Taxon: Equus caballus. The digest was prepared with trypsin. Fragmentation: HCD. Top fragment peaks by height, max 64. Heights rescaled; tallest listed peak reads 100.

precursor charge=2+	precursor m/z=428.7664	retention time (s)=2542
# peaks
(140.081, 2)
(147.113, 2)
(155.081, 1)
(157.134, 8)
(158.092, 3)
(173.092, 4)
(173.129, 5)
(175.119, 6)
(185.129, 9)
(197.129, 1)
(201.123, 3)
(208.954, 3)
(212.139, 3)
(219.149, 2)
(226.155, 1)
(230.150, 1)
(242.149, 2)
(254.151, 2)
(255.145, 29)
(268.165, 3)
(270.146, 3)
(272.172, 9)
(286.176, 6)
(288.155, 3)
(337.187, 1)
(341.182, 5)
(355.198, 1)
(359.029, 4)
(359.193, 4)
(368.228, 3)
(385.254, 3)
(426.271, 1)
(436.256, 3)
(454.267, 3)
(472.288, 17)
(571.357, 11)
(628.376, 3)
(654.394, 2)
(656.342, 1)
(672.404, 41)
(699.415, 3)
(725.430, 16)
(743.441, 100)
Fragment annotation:
y1 +R	175.119
y2 +P	272.172
y3 +L	385.254
y4 +S	472.288
y5 +V	571.357
y7 +TA	743.441
b3 +LTA	286.176
y1-NH3	158.092
y2-NH3	255.145
y3-NH3	368.228
y7-H2O	725.430
b2-H2O	197.129
b3-H2O	268.165
b5-H2O	454.267
int. TA-H2O	155.081
int. TA	173.092
int. SL-CO	173.129
int. SL	201.123
int. TAVS	359.193
Candidate peptides: {"LTAVSLPR": "about even, 50%", "LTVASLPR": "less likely, 20%", "something else": "less likely, 30%"}
Observed mass: 855.518 Da